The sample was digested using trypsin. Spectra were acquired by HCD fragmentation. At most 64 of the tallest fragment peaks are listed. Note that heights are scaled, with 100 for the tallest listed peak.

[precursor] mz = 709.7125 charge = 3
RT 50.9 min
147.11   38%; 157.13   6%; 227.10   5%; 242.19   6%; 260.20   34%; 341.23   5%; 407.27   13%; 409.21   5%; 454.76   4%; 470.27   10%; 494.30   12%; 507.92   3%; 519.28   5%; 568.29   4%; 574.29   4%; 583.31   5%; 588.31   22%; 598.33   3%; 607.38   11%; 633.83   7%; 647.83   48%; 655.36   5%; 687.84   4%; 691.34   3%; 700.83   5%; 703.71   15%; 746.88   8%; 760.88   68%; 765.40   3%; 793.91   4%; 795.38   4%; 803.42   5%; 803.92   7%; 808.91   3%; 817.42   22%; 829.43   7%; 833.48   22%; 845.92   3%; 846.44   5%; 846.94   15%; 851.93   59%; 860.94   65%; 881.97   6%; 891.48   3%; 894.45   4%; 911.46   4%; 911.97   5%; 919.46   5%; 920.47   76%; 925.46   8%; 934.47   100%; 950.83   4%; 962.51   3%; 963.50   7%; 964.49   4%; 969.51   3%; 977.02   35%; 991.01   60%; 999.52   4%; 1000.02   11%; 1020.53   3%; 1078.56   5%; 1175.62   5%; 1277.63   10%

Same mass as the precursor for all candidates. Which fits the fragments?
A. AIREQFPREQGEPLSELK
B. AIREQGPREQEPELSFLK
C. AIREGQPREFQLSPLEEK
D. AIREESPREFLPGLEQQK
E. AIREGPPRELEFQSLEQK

B, that is, AIREQGPREQEPELSFLK.

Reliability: confident, 99%
Assignments: 147.11 y1; 260.20 y2; 407.27 y3; 494.30 y4; 607.38 y5; 833.48 y7; 765.40 y13++; 829.43 y14++; 341.23 b3; 470.27 b4; 598.33 b5; 655.36 b6; 454.76 b8++; 519.28 b9++; 583.31 b10++; 647.83 b11++; 760.88 b13++; 817.42 b14++; 860.94 b15++; 934.47 b16++; 991.01 b17++; 242.19 y2-H2O; 891.48 b8-NH3; 1020.53 b9-NH3; 1277.63 b11-NH3; 687.84 b12-NH3++; 808.91 b14-NH3++; 851.93 b15-H2O++; 925.46 b16-H2O++; 157.13 a2; 703.71 p-H2O+++; 227.10 internal EP; 574.29 internal PELSF